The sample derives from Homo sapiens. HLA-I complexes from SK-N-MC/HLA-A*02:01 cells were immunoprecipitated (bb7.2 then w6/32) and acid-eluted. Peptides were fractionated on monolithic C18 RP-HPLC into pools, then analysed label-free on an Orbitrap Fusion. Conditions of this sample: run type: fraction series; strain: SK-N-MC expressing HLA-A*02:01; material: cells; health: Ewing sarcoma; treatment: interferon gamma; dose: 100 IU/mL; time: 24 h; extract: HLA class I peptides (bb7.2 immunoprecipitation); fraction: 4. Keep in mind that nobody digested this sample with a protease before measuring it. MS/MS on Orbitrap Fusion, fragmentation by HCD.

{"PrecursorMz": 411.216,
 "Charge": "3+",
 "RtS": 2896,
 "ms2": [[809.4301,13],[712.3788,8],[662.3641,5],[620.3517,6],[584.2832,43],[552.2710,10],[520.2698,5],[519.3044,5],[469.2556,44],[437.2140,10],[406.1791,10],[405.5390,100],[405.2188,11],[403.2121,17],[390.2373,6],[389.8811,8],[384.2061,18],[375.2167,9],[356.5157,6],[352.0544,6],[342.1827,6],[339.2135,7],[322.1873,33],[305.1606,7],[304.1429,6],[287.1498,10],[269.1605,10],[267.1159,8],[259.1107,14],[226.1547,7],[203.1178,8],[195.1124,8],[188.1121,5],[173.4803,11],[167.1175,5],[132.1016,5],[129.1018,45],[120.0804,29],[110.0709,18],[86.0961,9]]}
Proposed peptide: KM(+15.99)FPKDFRF [confident, 99%]
Molecular formula: C59H86N14O13S; Calculated mass: 1230.6220 Da; Share of listed intensity explained: 58%; Bond coverage: 6 of 8; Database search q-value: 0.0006; Protein match: Tubulin polyglutamylase TTLL6 (TTLL6, Q8N841); Taxon: Homo sapiens; Measured neutral mass: 1230.626 Da; Residues the ladder does not order: M2-F3, R8-F9
What each peak is: 120.0804 Imm-F, 226.1547 int. PK, 259.1107 b2-NH3, 305.1606 y2-NH3, 322.1873 y2, 389.8811 p-CH4SO+++, 405.2188 y6++, 405.5390 p-NH3+++, 406.1791 b3-NH3, 469.2556 y3, 520.2698 y8-CH4SO++, 552.2710 y8++, 584.2832 y4, 712.3788 y5, 809.4301 y6